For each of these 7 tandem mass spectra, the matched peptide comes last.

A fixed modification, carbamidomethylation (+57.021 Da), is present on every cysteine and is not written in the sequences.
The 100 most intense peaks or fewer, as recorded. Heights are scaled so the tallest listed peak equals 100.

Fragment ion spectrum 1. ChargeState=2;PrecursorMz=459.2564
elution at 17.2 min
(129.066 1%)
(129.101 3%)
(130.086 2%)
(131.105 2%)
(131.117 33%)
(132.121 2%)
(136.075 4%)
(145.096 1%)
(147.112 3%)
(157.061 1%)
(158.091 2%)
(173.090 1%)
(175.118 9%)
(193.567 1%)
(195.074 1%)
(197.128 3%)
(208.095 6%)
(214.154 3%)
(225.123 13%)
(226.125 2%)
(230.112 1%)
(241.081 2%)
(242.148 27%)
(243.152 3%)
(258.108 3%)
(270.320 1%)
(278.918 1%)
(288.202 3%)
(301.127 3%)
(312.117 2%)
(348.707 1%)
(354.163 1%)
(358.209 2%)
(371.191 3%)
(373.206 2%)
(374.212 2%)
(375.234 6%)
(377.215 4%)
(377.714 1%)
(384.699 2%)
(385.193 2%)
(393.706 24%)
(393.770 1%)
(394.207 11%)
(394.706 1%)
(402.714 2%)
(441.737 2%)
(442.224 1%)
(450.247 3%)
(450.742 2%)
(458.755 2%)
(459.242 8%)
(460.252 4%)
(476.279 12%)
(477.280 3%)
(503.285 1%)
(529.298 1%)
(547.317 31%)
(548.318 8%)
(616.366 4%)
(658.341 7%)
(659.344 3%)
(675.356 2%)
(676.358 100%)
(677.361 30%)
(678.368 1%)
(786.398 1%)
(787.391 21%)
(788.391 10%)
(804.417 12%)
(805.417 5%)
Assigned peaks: y1 (175.12), y2 (288.20), y3 (375.23), y4 (476.28), y5 (547.32), y6 (676.36), y7 (804.42), y7^2+ (402.71), b2 (242.15), b3 (371.19), b4 (442.22), y1-17 (158.09), y3-17 (358.21), y6-18 (658.34), y7-18 (786.40), y7-17 (787.39), y7-18^2+ (393.71), b2-17 (225.12), b3-17 (354.16), a2 (214.15), prec-18^2+ (450.25), prec-17^2+ (450.74), internal AT-28 (145.10), internal AT (173.09), internal QE-28 (230.11), internal QE (258.11), internal ATSL (373.21), b2-17 isotope (226.13), b2 isotope (243.15), y7-18^2+ isotope (394.21), y7-18^2+ 2nd isotope (394.71), y4 isotope (477.28), y5 isotope (548.32), y6-18 isotope (659.34), y6 isotope (677.36), y6 2nd isotope (678.37), y7-17 isotope (788.39), y7 isotope (805.42)
Call: LQEATSLR (confidence 0.99)
Calculated mass: 916.4978 Da; Share of listed intensity explained: 77%; Cleavages seen: 7 of 7

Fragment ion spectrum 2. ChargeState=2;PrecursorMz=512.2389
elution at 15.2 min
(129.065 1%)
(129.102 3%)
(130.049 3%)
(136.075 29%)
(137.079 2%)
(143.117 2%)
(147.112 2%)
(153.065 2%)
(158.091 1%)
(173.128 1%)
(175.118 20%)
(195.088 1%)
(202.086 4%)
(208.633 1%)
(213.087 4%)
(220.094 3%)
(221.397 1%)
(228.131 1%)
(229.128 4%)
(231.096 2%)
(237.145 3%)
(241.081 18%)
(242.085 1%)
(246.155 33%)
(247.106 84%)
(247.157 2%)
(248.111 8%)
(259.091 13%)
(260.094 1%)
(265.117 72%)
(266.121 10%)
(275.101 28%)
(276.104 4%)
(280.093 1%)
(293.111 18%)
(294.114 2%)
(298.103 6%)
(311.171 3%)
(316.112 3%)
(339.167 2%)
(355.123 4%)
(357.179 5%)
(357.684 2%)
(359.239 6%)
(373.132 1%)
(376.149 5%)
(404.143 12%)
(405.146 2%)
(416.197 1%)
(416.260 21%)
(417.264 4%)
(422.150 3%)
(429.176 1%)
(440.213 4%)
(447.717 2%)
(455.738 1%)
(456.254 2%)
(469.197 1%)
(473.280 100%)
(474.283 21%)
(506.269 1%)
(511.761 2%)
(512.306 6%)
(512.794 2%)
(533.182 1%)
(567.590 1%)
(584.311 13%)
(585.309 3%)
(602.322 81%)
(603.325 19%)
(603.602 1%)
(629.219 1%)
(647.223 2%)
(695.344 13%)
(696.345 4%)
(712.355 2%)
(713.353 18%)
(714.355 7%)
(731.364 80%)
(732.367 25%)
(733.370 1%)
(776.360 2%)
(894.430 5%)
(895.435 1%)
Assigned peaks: y1 (175.12), y2 (246.16), y3 (359.24), y4 (416.26), y4^2+ (208.63), y5 (473.28), y5^2+ (237.15), y6 (602.32), y7 (731.36), y8 (894.43), y8^2+ (447.72), b2 (293.11), b3 (422.15), y1-17 (158.09), y2-17 (229.13), y5-17 (456.25), y6-18 (584.31), y7-18 (713.35), y7-18^2+ (357.18), b2-18 (275.10), b3-18 (404.14), b4-18 (533.18), b6-18 (647.22), a2 (265.12), internal GGI (228.13), internal EE-28 (231.10), internal EE-18 (241.08), internal EE (259.09), internal EEG-18 (298.10), internal EEG (316.11), internal EEGG (373.13), Imm-Y (136.08), Imm-Y isotope (137.08), internal EE-18 isotope (242.09), y2 isotope (247.16), internal EE isotope (260.09), a2 isotope (266.12), b2-18 isotope (276.10), b2 isotope (294.11), y7-18^2+ isotope (357.68), b3-18 isotope (405.15), y4 isotope (417.26), y5 isotope (474.28), y6-18 isotope (585.31), y6 isotope (603.33), y7-18 isotope (714.36), y7 isotope (732.37), y7 2nd isotope (733.37), y8 isotope (895.44)
Call: EYEEGGIAR (confidence 0.99)
Calculated mass: 1022.4669 Da; Share of listed intensity explained: 80%; Cleavages seen: 8 of 8

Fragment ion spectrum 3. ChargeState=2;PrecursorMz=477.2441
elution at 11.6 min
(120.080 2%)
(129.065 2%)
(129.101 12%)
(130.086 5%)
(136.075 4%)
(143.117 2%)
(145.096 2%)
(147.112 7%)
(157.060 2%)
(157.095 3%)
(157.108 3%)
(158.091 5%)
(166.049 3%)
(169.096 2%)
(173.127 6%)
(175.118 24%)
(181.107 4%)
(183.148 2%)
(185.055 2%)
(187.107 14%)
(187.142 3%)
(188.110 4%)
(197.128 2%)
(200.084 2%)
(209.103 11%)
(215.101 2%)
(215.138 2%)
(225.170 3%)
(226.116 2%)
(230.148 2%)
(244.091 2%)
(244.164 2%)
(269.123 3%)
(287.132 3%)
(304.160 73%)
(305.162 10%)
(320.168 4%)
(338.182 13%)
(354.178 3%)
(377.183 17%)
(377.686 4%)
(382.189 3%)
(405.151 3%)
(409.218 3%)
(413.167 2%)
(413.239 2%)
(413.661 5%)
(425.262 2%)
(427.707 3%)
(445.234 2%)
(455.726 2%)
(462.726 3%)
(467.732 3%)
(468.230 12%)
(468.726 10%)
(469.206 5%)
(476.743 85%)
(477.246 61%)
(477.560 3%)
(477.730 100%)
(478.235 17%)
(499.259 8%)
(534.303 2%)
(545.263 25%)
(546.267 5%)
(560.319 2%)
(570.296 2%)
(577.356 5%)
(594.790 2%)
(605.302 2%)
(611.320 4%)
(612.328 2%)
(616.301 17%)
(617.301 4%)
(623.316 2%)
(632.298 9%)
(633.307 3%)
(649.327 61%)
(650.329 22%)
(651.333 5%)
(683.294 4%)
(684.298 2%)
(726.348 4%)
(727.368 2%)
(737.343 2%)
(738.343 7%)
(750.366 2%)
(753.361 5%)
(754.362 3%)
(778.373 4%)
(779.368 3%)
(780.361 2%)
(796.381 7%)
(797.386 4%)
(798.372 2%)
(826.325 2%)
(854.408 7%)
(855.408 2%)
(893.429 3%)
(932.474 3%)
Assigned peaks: y1 (175.12), y3 (425.26), y5 (611.32), y6 (726.35), y8 (854.41), y8^2+ (427.71), b2 (157.10), y1-18 (157.11), y1-17 (158.09), y7-17 (780.36), a2 (129.10), prec-18^2+ (468.23), prec-17^2+ (468.73), y5 isotope (612.33), y8 isotope (855.41)
Call: VGADADLHR (confidence 0.95)
Calculated mass: 952.4726 Da; Share of listed intensity explained: 11%; Cleavages seen: 6 of 8

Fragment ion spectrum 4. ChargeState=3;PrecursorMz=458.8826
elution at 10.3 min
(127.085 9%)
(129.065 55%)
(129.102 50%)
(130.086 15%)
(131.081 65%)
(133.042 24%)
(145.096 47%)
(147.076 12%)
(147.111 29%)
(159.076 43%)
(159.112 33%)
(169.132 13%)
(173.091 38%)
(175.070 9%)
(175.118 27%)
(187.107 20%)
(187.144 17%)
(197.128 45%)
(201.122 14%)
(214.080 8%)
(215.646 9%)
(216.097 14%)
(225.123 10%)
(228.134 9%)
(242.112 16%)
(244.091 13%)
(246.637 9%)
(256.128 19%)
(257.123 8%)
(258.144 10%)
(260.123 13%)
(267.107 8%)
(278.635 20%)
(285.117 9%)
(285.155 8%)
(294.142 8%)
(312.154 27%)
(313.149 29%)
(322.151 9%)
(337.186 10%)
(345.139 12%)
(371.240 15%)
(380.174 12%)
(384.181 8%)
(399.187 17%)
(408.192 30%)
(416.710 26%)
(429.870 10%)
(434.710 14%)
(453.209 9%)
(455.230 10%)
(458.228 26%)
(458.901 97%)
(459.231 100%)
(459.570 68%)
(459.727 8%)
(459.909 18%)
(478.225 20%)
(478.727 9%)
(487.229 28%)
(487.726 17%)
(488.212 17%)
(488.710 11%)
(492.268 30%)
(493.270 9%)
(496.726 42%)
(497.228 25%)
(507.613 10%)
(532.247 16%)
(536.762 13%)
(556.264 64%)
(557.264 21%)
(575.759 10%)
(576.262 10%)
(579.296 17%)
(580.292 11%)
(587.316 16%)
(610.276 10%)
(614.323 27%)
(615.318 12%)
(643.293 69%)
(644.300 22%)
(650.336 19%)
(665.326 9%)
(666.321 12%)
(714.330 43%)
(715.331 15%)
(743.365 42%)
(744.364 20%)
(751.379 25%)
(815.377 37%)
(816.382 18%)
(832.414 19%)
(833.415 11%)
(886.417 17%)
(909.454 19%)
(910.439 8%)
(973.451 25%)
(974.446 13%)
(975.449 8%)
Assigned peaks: y1 (175.12), y4 (556.26), y4^2+ (278.64), y5 (643.29), y5^2+ (322.15), y6 (714.33), y7 (815.38), y7^2+ (408.19), y8 (886.42), y9 (973.45), y9^2+ (487.23), y10^2+ (536.76), b2 (129.07), b3 (216.10), y4-64 (492.27), y4-64^2+ (246.64), y5-64 (579.30), y5-18^2+ (313.15), y6-64 (650.34), y7-64 (751.38), y7-18^2+ (399.19), y8-18^2+ (434.71), y9-64 (909.45), y9-64^2+ (455.23), y9-18^2+ (478.23), b4-18 (285.12), prec-17^3+ (453.21), internal SAT-18 (242.11), internal ASP (256.13), internal VSA (258.14), internal SAT (260.12), y9-18^2+ isotope (478.73), y9^2+ isotope (487.73), y4-64 isotope (493.27), y4 isotope (557.26), y5 isotope (644.30), y6 isotope (715.33), y7 isotope (816.38), y9 isotope (974.45), y9 2nd isotope (975.45)
Call: AGSSVSATASPM(+15.99)HR (confidence 0.90)
Calculated mass: 1373.6358 Da; Share of listed intensity explained: 39%; Cleavages seen: 10 of 13

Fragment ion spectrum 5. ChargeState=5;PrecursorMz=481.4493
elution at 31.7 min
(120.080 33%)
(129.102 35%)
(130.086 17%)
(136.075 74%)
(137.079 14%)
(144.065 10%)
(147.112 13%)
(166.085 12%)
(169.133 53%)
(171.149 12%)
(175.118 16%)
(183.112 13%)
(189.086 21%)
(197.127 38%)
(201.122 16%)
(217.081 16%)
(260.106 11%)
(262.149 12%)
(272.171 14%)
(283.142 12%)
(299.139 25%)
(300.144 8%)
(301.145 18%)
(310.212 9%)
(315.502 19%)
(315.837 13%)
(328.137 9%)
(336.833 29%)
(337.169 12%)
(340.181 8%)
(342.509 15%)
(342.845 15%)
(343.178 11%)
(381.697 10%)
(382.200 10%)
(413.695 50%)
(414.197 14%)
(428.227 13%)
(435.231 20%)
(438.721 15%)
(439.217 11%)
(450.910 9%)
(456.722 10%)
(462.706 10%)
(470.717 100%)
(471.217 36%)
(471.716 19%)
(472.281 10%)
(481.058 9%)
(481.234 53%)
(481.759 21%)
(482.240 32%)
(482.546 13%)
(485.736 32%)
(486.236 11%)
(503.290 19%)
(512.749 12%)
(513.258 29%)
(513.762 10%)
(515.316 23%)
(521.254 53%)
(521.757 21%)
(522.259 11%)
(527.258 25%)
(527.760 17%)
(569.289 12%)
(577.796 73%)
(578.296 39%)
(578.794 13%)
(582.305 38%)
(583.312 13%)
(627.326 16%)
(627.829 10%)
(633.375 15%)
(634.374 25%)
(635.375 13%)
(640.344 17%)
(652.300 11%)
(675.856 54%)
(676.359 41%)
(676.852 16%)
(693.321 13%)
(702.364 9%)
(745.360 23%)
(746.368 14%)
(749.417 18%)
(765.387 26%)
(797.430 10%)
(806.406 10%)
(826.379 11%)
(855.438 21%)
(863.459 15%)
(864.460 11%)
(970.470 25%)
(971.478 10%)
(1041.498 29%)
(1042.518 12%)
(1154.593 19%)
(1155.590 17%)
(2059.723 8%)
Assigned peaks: y1 (175.12), y2 (262.15), y4 (503.29), y5 (640.34), y7 (855.44), y7^2+ (428.23), y8 (970.47), y8^2+ (485.74), y9 (1041.50), y9^2+ (521.25), y10 (1154.59), y10^2+ (577.80), y11^2+ (627.33), y12^2+ (675.86), y12^3+ (450.91), b7^2+ (340.18), b8 (826.38), b8^2+ (413.70), b9^2+ (470.72), b10^2+ (527.26), y9-17^2+ (512.75), y10-17^2+ (569.29), internal IPV (310.21), b8^2+ isotope (414.20), b9^2+ isotope (471.22), b9^2+ 2nd isotope (471.72), y8^2+ isotope (486.24), y9^2+ isotope (521.76), y9^2+ 2nd isotope (522.26), b10^2+ isotope (527.76), y10^2+ isotope (578.30), y10^2+ 2nd isotope (578.79), y11^2+ isotope (627.83), y12^2+ isotope (676.36), y8 isotope (971.48), y10 isotope (1155.59)
Call: KHGGLGEM(+15.99)NIPVLADTNHQISR (confidence 0.99)
Calculated mass: 2402.2125 Da; Share of listed intensity explained: 43%; Cleavages seen: 13 of 21

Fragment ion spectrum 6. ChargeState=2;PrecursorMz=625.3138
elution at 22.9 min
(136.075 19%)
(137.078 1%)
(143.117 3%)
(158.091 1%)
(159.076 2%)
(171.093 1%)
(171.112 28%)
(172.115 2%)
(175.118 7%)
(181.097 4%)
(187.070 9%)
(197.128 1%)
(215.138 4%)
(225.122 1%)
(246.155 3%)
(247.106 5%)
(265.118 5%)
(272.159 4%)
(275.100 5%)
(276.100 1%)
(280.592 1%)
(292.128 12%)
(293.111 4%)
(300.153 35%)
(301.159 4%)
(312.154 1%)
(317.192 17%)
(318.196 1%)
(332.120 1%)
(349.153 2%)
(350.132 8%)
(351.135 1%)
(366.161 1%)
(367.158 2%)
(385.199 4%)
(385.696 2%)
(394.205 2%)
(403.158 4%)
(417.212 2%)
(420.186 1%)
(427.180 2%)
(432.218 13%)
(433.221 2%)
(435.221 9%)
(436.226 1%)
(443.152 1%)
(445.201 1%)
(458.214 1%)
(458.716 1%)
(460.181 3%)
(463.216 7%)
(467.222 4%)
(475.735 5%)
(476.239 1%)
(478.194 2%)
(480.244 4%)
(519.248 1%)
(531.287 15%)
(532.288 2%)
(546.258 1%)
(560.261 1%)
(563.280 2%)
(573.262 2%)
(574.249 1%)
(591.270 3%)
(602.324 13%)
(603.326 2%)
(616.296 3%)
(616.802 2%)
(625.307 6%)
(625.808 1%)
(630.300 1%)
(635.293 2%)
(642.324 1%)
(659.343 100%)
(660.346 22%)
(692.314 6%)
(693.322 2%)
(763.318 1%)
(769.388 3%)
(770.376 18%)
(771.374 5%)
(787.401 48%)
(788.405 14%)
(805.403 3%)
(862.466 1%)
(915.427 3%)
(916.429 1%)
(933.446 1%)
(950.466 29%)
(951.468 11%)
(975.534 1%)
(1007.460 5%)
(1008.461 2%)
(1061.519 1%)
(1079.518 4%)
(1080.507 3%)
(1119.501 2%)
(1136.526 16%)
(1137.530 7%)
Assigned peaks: y1 (175.12), y2 (246.16), y3 (317.19), y4 (432.22), y5 (531.29), y6 (602.32), y7 (659.34), y8 (787.40), y8^2+ (394.21), y9 (950.47), y9^2+ (475.74), y11 (1136.53), b2 (171.11), b3 (300.15), b4 (463.22), b5 (591.27), y1-17 (158.09), y8-18 (769.39), y8-17 (770.38), y8-18^2+ (385.20), y9-17 (933.45), y9-17^2+ (467.22), y11-17 (1119.50), b4-18 (445.20), b5-18 (573.26), b5-17 (574.25), a2 (143.12), a3 (272.16), a4 (435.22), a5 (563.28), prec^2+ (625.31), internal GE-28 (159.08), internal GE (187.07), internal EY-28 (265.12), internal EY-18 (275.10), internal YQ (292.13), internal EY (293.11), internal GEY-18 (332.12), internal GEY (350.13), internal YQGA (420.19), internal GEYQ (478.19), Imm-Y (136.08), Imm-Y isotope (137.08), b2 isotope (172.12), b3 isotope (301.16), y3 isotope (318.20), internal GEY isotope (351.14), y4 isotope (433.22), a4 isotope (436.23), y9^2+ isotope (476.24), y5 isotope (532.29), y6 isotope (603.33), prec^2+ isotope (625.81), y7 isotope (660.35), y8-17 isotope (771.37), y8 isotope (788.41), y9 isotope (951.47), y11 isotope (1137.53)
Call: LGEYQGAVDAAR (confidence 0.99)
Calculated mass: 1248.6099 Da; Share of listed intensity explained: 86%; Cleavages seen: 11 of 11

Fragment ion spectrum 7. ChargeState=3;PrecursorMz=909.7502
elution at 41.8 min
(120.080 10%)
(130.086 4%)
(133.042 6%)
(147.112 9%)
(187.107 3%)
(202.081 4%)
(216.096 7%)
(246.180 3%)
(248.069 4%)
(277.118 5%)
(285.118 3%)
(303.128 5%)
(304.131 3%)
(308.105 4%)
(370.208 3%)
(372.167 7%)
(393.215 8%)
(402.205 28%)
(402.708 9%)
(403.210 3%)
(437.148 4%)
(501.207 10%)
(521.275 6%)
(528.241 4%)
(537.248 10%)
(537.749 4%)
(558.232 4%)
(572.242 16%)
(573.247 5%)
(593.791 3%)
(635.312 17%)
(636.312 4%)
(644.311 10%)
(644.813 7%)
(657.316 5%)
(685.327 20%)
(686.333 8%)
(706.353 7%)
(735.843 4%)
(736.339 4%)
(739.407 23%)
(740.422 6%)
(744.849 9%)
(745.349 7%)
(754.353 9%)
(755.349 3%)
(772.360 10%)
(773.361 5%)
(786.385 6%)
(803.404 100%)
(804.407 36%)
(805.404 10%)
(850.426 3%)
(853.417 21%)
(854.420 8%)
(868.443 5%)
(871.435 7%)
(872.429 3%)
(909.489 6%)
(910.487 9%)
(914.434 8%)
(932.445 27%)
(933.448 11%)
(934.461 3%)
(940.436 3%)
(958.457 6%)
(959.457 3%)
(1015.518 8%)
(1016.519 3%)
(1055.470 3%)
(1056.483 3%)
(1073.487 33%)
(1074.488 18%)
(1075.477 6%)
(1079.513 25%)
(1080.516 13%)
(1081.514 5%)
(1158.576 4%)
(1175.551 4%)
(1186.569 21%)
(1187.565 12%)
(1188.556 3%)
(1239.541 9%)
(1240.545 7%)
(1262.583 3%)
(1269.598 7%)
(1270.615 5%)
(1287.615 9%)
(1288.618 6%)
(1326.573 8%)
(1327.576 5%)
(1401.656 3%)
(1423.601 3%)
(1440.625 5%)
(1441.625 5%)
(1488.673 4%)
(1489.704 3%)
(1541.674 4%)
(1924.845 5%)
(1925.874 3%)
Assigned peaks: y1 (147.11), y2 (246.18), y3 (393.22), y4 (521.28), y5 (635.31), y6 (706.35), y7 (803.40), y7^2+ (402.21), y8 (932.45), y9 (1079.51), y10 (1239.54), y11 (1326.57), y12 (1440.63), y13 (1541.67), b3 (372.17), b4 (501.21), b5 (572.24), b6 (685.33), b7 (772.36), b8 (871.44), b9 (958.46), b10 (1073.49), b10^2+ (537.25), b11 (1186.57), b11^2+ (593.79), b12 (1287.62), b12^2+ (644.31), b13 (1401.66), b14^2+ (744.85), b17 (1924.85), y1-17 (130.09), y7-64 (739.41), y7-17 (786.39), y7-64^2+ (370.21), y8-64 (868.44), y8-18 (914.43), y9-64 (1015.52), y10-64 (1175.55), y11-64 (1262.58), y12-17 (1423.60), b7-18 (754.35), b8-18 (853.42), b10-18 (1055.47), b10-18^2+ (528.24), b12-18 (1269.60), b14-18^2+ (735.84), b14-17^2+ (736.34), a11 (1158.58), internal SV (187.11), internal NS (202.08), internal TN (216.10), internal SC (248.07), internal FE (277.12), internal TNS-18 (285.12), internal TNS (303.13), internal CF (308.11), internal CFE (437.15), internal PANQM(+15.99) (558.23), Imm-F (120.08), Imm-C(cam) (133.04), y7^2+ isotope (402.71), y7^2+ 2nd isotope (403.21), b10^2+ isotope (537.75), b5 isotope (573.25), y5 isotope (636.31), b12^2+ isotope (644.81), b6 isotope (686.33), b14^2+ isotope (745.35), b7 isotope (773.36), y7 isotope (804.41), y7 2nd isotope (805.40), b8-18 isotope (854.42), y8 isotope (933.45), b9 isotope (959.46), y9-64 isotope (1016.52), b10 isotope (1074.49), y9 isotope (1080.52), y9 2nd isotope (1081.51), b11 isotope (1187.57), y10 isotope (1240.55), b12 isotope (1288.62), y11 isotope (1327.58), y12 isotope (1441.63)
Call: AYHEALSVSDITNSCFEPANQM(+15.99)VK (confidence 0.99)
Calculated mass: 2726.2316 Da; Share of listed intensity explained: 92%; Cleavages seen: 21 of 23

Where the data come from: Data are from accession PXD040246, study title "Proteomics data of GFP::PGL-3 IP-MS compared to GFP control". Sample from Caenorhabditis elegans. Experimental condition: material: embryos; treatment: heat stress (26 °C); extract: GFP-Trap immunoprecipitation. The peptides result from digestion with trypsin. Run on Orbitrap Exploris 480, fragmented with HCD.